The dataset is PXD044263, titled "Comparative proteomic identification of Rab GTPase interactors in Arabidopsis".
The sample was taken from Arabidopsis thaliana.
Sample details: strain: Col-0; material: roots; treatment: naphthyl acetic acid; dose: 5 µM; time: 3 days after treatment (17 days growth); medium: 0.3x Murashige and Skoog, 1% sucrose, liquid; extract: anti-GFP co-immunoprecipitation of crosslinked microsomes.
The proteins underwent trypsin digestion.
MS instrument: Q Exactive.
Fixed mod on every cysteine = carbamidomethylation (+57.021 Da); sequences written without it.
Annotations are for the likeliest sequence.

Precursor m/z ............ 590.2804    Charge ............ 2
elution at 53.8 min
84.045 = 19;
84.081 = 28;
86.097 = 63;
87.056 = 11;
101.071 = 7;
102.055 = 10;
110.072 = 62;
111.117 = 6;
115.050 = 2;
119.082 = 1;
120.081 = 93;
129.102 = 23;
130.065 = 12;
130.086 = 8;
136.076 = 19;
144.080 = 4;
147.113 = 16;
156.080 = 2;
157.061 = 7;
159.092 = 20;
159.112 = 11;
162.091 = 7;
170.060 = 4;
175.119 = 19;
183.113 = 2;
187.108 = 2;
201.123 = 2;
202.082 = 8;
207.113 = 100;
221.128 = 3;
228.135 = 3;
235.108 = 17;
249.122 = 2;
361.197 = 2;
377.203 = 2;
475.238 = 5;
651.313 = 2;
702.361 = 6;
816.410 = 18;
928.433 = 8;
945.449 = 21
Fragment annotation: 84.045 immonium E-H2O | 86.097 immonium L/I | 87.056 immonium N | 102.055 immonium E | 120.081 immonium F | 159.092 immonium W | 175.119 y1 | 207.113 a2 | 228.135 int NL | 235.108 b2 | 361.197 y2 | 475.238 y3 | 702.361 y5 | 816.410 y6 | 928.433 y7-NH3 | 945.449 y7
Best hit: SFENLNNWR, 0.99
Mods: none
Elemental formula: C52H74N16O16
Precursor error: -0.5 ppm
Bond coverage: 6 of 8
Residues the ladder does not order: S1-F2, L5-N6